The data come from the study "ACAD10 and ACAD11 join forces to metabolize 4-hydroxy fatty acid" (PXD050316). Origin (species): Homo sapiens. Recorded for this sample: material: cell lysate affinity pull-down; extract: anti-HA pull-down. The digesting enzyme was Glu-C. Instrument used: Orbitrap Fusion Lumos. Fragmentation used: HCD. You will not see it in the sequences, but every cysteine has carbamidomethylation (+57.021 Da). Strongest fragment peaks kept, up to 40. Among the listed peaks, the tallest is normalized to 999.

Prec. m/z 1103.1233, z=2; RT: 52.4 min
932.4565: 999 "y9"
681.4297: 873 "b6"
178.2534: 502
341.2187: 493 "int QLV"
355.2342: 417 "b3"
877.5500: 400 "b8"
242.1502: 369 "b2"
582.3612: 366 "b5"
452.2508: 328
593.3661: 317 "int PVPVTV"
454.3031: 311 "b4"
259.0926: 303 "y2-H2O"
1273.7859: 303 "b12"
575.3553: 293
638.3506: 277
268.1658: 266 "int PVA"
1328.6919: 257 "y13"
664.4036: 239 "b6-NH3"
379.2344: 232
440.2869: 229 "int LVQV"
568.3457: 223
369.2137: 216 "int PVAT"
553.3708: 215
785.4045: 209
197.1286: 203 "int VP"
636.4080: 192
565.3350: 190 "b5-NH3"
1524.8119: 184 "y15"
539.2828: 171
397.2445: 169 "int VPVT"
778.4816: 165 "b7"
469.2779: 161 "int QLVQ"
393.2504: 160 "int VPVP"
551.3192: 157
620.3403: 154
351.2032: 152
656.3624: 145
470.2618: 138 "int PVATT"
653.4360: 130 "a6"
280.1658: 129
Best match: LQLVQVPVPVTVPVATTSVEE
Estimated confidence: 90%
Also possible: nothing close
PTMs: none | Formula: C100H169N23O32 | Calculated monoisotopic mass: 2204.2304 Da | Precursor mass error: +0.7 ppm | Matched intensity: 70% | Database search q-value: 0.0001 | Taxon: Homo sapiens